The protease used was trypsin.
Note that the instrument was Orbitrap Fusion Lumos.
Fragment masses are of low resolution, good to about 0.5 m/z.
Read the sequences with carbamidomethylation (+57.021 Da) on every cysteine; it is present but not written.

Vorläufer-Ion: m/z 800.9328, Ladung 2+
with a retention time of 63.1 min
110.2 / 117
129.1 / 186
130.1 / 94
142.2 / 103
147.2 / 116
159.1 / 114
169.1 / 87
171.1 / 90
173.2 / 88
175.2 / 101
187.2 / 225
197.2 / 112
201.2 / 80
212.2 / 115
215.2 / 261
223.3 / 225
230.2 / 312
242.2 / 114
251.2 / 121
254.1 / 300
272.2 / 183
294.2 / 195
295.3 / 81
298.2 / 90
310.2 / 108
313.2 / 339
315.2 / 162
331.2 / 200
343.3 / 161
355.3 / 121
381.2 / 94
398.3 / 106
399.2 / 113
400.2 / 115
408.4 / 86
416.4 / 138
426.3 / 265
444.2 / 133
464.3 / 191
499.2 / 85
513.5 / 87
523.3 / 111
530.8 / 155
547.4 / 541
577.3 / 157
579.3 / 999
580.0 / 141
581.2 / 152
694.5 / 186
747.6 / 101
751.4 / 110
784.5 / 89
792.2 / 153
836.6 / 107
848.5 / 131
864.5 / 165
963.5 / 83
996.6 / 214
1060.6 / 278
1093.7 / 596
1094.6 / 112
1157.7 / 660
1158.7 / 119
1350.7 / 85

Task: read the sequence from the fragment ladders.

The precursor ion at m/z 800.9328 carries charge 2+, so its neutral mass is 1599.851 Da.

y ions read from the C-terminal end; the starting point is water plus a proton (19.018):
y1 147.2: +128.2 = K/Q
y2 294.2: +147.0 = tentatively F, or M(+15.99)
y4 464.3: +170.1 = a gap, perhaps A + V, or G + L/I
y5 577.3: +113.0 = L/I
y7 747.6: +170.3 = a gap, perhaps A + V, or G + L/I
y8 848.5: +100.9 = T
y9 963.5: +115.0 = D
y10 1060.6: +97.1 = P
y11 1157.7: +97.1 = P
How far from the last y ion to MH+? 443.2 = an unread stretch

b series, N-terminal end first, starting from the mass of a proton (1.007):
b2 215.2: +214.2 = a gap, perhaps D + V, or L/I + T
b3 272.2: +57.0 = G
b4 343.3: +71.1 = A
b5 444.2: +100.9 = T

So far the sequence reads {214.2}GATPPDT{170.3}L{170.1}{147.0}(K/Q), with masses in place of the unread parts. Mass does not tell L from I, so L stands for either.

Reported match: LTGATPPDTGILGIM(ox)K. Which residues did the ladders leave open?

214.2 = LT (calculated 214.132)
170.3 = GI (calculated 170.106)
170.1 = GI (calculated 170.106)
147.0 = M(ox) (calculated 147.035)
Calculated mass 1599.854 Da; observed 1599.851 Da.

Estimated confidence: secure, 99%
Ions assigned: y1-H2O (129.1), y1 (147.2), a2 (187.2), b2-H2O (197.2), b2 (215.2), b3-H2O (254.1), b3 (272.2), y2 (294.2), a4 (315.2), b4 (343.3), b5-H2O (426.3), b5 (444.2), y4 (464.3), b6-H2O (523.3), y10^2 (530.8), y5 (577.3), y11^2 (579.3), y7 (747.6), prec-H2O^2 (792.2), y8 (848.5), y9 (963.5), y10 (1060.6), y11 (1157.7), y11 iso1 (1158.7)